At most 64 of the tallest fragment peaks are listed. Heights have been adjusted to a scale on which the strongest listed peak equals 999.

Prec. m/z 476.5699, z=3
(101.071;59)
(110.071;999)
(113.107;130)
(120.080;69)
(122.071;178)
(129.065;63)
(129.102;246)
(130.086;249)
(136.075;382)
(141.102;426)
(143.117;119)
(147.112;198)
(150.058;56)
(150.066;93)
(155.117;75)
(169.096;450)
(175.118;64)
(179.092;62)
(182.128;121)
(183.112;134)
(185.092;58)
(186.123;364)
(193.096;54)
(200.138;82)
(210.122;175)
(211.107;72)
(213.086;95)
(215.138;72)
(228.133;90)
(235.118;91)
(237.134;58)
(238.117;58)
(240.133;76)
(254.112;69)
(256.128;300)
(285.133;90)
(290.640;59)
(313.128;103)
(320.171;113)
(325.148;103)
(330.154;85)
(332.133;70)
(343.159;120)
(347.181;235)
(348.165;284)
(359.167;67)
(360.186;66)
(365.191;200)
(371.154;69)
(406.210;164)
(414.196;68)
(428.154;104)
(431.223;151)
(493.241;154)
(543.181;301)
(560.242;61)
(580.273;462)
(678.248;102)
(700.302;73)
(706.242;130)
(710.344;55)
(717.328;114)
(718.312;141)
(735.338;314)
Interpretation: QVHPDTGISSKAMG 90%
Monoisotopic mass: 1426.6875 Da
Intensity explained: 39%
Bonds covered: 6 of 13
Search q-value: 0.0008
Neutral mass: 1426.688 Da
Stretches of unproven order: Q1-V2, P4-G7, K11-G14
Ions assigned:
101.071	a(1)
110.071	Imm-H
200.138	a(2)
210.122	b(2)-H2O
211.107	b(2)-NH3
228.133	b(2)
238.117	y(5)-H2O++
290.640	y(6)++
347.181	y(7)++
348.165	b(3)-NH3
359.167	b(7)-H2O++
365.191	b(3)
371.154	internal PDTG
406.210	y(4)
493.241	y(5)
560.242	b(5)-NH3
580.273	y(6)
717.328	b(7)-H2O
718.312	b(7)-NH3
735.338	b(7)

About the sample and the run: The proteins had been digested by trypsin. Precursors were fragmented using HCD; instrument: Q Exactive.